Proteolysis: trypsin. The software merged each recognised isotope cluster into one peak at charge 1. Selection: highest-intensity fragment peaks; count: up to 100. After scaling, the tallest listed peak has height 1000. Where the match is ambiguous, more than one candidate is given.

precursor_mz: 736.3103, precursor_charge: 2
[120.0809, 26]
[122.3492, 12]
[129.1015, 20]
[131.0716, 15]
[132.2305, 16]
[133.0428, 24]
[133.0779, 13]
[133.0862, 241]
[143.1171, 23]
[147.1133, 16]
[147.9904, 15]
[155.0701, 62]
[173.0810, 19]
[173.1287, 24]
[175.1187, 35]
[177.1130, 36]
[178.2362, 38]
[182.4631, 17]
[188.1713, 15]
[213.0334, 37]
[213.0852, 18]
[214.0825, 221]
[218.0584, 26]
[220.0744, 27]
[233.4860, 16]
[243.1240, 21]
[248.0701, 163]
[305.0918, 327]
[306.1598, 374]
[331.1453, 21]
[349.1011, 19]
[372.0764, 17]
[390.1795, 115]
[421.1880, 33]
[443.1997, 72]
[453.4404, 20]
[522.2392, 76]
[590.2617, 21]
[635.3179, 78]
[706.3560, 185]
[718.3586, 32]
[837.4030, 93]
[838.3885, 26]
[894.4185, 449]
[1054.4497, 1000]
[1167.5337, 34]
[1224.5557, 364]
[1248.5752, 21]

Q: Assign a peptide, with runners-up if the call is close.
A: SC(cam)GIC(cam)GMALTDMR
Probability: 0.99
Could also be: none close

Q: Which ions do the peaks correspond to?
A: [(133.0428, "immonium C(cam)"), (175.1187, "y1"), (218.0584, "C(cam)G internal"), (220.0744, "a2"), (248.0701, "b2"), (305.0918, "b3"), (306.1598, "y2"), (331.1453, "C(cam)GI internal"), (349.1011, "C(cam)GM internal"), (421.1880, "y3"), (522.2392, "y4"), (635.3179, "y5"), (706.3560, "y6"), (837.4030, "y7"), (894.4185, "y8"), (1054.4497, "y9"), (1167.5337, "y10"), (1224.5557, "y11")]